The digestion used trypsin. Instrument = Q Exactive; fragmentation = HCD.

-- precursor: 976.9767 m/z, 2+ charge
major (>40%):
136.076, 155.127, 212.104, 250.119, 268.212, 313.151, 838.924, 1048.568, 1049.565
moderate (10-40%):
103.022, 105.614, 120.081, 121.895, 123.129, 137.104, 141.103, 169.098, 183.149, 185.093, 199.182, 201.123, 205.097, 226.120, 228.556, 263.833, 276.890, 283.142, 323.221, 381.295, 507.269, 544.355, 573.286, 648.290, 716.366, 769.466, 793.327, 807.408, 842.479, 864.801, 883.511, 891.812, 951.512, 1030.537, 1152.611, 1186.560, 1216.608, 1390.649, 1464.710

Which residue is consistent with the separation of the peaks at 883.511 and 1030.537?
A gap of 147.026 fits methionine (M) with oxidation, residue mass 147.035.

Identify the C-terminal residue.
Lysine, i.e. K.

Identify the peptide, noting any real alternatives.
NYPNTFWM[Oxidation]NPQYLIK[Label:13C(6)15N(2)]
Certainty: high, 99%

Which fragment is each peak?
155.127 y1; 268.212 y2; 381.295 y3; 544.355 y4; 769.466 y6; 883.511 y7; 1030.537 y8; 1216.608 y9; 507.269 y8-NH3 2+; 250.119 a2; 313.151 int. PNT; 793.327 int. PNTFWM[Oxidation]; 120.081 immonium F; 136.076 immonium Y

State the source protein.
Calpain-2 catalytic subunit (CAPN2, P17655), residues 376 to 390.